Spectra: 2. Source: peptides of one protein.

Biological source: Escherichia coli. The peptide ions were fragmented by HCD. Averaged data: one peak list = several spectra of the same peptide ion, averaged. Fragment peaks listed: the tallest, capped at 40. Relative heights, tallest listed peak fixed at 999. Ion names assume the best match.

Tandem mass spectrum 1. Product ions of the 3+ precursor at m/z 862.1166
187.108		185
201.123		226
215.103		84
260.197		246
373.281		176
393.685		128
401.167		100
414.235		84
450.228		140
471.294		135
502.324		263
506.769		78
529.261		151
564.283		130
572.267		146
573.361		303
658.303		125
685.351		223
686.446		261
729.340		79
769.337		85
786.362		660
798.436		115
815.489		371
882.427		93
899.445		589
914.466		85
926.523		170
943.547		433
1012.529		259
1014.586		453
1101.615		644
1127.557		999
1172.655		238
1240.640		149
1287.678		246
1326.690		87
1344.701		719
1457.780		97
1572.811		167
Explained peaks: y(2) +LK = 260.197, y(3) +I = 373.281, y(4) +E = 502.324, y(5) +A = 573.361, y(6) +L = 686.446, y(7) +E = 815.489, y(8) +Q = 943.547, y(9) +A = 1014.586, y(10) +S = 1101.615, y(11) +A = 1172.655, y(12) +D = 1287.678, y(13) +G = 1344.701, y(14) +I = 1457.780, y(15) +D = 1572.811, b(2) +DV = 215.103, b(4) +KA = 414.235, b(5) +D = 529.261, b(6) +E = 658.303, b(7) +Q = 786.362, b(7)^2 = 393.685, b(8) +I = 899.445, b(8)^2 = 450.228, b(9) +L = 1012.529, b(9)^2 = 506.769, b(10) +D = 1127.557, b(10)^2 = 564.283, b(11) +I = 1240.640, y(8)-NH3 = 926.523, y(13)-H2O = 1326.690, b(7)-NH3 = 769.337, b(8)-NH3 = 882.427, a(2) = 187.108, internal DIGD = 401.167
Matches: {"DVKADEQILDIGDASAQELAEILK": 0.99}

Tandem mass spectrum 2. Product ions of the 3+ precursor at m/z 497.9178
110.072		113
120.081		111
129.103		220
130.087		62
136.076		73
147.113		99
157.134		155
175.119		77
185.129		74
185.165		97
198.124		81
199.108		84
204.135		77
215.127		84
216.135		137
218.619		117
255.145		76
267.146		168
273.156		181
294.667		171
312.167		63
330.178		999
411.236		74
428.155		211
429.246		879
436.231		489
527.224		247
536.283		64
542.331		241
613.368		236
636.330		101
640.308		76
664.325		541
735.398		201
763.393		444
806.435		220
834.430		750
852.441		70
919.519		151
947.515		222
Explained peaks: y(1) +K = 147.113, y(4) +GGS[Phospho] = 428.155, y(5) +V = 527.224, y(6) +I = 640.308, b(8) = 852.441, y(1)-H2O = 129.103, y(1)-NH3 = 130.087, y(2)-H3PO4 = 216.135, y(3)-H3PO4 = 273.156, y(4)-H3PO4 = 330.178, y(5)-H3PO4 = 429.246, y(5)-H3PO4^2 = 215.127, y(6)-H3PO4 = 542.331, y(7)-H3PO4 = 613.368, b(4)-H2O = 436.231, b(4)-H2O^2 = 218.619, b(5)-H2O^2 = 267.146, b(6)-H2O = 664.325, b(7)-H2O = 763.393, b(8)-H2O = 834.430, b(9)-H2O = 947.515, a(2) = 199.108, internal AI-CO = 157.134, internal AI = 185.129
Matches: {"EPARPMVAIVGGS[Phospho]K": 0.99}

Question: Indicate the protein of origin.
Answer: Phosphoglycerate kinase (pgk, P0A799).

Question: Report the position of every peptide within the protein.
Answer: EPARPMVAIVGGSK (180-193), DVKADEQILDIGDASAQELAEILK (276-299).

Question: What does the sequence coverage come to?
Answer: 10% of the sequence (38 out of 387 residues).